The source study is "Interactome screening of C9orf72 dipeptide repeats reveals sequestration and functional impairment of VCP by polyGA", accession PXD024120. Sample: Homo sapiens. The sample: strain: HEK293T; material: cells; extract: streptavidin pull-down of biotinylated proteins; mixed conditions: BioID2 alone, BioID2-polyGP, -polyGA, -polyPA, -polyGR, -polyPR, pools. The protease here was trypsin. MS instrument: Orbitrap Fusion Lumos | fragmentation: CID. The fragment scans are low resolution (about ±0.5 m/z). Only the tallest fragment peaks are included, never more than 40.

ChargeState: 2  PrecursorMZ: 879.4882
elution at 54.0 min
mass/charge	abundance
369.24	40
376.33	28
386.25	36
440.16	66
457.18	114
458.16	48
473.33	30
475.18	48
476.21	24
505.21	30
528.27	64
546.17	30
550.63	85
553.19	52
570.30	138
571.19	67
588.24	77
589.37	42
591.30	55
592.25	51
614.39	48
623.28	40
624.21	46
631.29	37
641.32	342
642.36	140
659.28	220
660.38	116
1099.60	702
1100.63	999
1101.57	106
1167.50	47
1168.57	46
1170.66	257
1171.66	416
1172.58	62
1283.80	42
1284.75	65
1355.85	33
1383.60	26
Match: SMGGAAIAPPTSLVEK(tmt)
Probability correct: 90%
Alternative assignments: -
Elemental formula: C74[13C]4H133N18[15N]O24S
Theoretical neutral mass: 1756.9596 Da
Intensity explained: 49%
Bond coverage: 5 of 15
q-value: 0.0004
From protein: Splicing factor 45 (RBM17, Q96I25)
Organism: Homo sapiens
Ion assignments:
| m/z | ion |
|---|---|
| 376.33 | y1 |
| 505.21 | y2 |
| 1099.60 | y8 |
| 550.63 | y8^2 |
| 1170.66 | y9 |
| 1283.80 | y10 |
| 475.18 | b6 |
| 588.24 | b7 |
| 659.28 | b8 |
| 386.25 | b5-H2O |
| 457.18 | b6-H2O |
| 570.30 | b7-H2O |
| 641.32 | b8-H2O |
| 631.29 | a8 |
| 642.36 | b8-H2O M+1 |
| 660.38 | b8 M+1 |